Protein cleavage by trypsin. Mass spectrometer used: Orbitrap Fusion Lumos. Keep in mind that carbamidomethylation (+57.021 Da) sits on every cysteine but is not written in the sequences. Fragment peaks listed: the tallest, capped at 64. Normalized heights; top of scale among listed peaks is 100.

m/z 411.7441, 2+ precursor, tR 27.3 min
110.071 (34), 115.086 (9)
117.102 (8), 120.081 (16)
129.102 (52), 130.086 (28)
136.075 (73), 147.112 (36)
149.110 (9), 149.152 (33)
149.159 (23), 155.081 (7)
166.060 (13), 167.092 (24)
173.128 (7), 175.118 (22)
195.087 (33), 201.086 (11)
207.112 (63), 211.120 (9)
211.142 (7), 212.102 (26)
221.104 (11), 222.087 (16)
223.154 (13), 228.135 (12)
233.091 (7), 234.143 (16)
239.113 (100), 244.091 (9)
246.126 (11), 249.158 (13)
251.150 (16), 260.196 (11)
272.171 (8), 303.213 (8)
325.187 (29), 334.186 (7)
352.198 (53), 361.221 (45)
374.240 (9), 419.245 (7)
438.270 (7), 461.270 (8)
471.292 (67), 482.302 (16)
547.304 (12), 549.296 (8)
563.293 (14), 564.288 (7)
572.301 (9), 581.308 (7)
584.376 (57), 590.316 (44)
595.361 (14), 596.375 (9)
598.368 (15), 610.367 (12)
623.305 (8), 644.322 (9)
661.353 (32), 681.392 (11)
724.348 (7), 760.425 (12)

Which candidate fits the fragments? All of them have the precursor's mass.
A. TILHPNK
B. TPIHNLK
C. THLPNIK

C
The number of matched b and y ions is 2 for A, 5 for B and 9 for C.

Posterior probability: 99%
Fragment ions: 110.071 (immonium H), 129.102 (y1-H2O), 130.086 (y1-NH3), 147.112 (y1), 211.120 (a2), 221.104 (b2-H2O), 239.113 (b2), 260.196 (y2), 325.187 (internal-LPN), 334.186 (b3-H2O), 352.198 (b3), 361.221 (y6^2+), 374.240 (y3), 438.270 (internal-LPNI), 471.292 (y4), 563.293 (b5), 584.376 (y5)